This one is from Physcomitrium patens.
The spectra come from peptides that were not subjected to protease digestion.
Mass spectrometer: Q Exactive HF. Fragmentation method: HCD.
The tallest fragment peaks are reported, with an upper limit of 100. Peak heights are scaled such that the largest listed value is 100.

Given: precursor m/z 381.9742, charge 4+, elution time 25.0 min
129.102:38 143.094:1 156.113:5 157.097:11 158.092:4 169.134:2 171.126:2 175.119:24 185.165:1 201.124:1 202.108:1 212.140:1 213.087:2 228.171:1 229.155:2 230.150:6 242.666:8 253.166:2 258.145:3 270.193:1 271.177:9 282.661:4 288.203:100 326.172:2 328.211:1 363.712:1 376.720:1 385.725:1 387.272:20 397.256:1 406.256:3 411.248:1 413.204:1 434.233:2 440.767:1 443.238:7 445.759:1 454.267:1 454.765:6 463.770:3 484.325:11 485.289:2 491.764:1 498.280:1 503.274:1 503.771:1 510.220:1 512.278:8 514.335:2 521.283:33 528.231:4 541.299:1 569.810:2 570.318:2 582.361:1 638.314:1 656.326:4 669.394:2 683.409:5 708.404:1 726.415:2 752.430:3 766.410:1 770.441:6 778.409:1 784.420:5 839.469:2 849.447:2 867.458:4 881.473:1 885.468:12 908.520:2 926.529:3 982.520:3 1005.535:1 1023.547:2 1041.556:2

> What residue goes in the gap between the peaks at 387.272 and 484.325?
Spacing 97.053 -> proline (P), residue mass 97.053.

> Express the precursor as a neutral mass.
1523.868 Da; that is (m/z − 1.00728) times 4.

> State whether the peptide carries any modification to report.
No, none to report.

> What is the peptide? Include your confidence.
1. GVTKKPDLSDPVLR, probability 99%

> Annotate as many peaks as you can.
y1 +R 175.119; y2 +L 288.203; y3 +V 387.272; y4 +P 484.325; y4^2 242.666; b2 +GV 157.097; b3 +T 258.145; b5 +KK 514.335; b7 +PD 726.415; b7^2 363.712; b9 +LS 926.529; b9^2 463.770; b10 +D 1041.556; b10^2 521.283; b11^2 +P 569.810; y1-17 158.092; y2-18 270.193; y2-17 271.177; b7-18 708.404; b8-18^2 411.248; b9-18 908.520; b9-18^2 454.765; b10-18 1023.547; b10-18^2 512.278; a2 129.102; a3 230.150; internal VT 201.124; internal PD 213.087; internal PDL 326.172; internal PDLS 413.204; internal KPDL 454.267; internal PDLSD 528.231

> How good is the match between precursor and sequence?
The m/z calculates to 381.9741, so the error is +0.4 ppm.

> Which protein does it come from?
Cytochrome b6-f complex subunit 4 (petD, Q6YXR5), residues 2 to 15.